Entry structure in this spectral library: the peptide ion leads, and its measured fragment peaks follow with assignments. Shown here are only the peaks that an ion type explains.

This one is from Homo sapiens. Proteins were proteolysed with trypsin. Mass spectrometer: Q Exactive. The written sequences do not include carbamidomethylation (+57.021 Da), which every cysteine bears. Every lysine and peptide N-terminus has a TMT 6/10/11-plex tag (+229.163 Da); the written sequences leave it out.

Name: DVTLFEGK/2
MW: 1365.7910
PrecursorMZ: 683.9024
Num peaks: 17
230.170 100 cleaved tag
345.197 48 b1+
376.275 24 y1+
416.270 17 a2+
433.297 28 y2+
444.264 25 b2+
545.313 34 b3+
562.339 10 y3+
630.404 9 a4+
640.384 9 b4-H2O+
658.397 28 b4+
709.407 24 y4+
805.468 14 b5+
822.491 9 y5+
923.539 17 y6+
934.507 22 b6+
1022.606 9 y7+
Assignment confidence: 99%

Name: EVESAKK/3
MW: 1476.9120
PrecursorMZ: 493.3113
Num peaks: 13
102.055 6 E immonium
230.170 100 cleaved tag
331.218 15 a1+
359.213 33 b1+
376.276 27 y1+
430.286 6 a2+
446.305 9 y4++
458.283 13 b2+
510.826 9 y5++
560.361 12 y6++
587.324 17 b3+
674.356 11 b4+
745.392 7 b5+
Assignment confidence: 90%
Alternatives: EVEASKK, 10%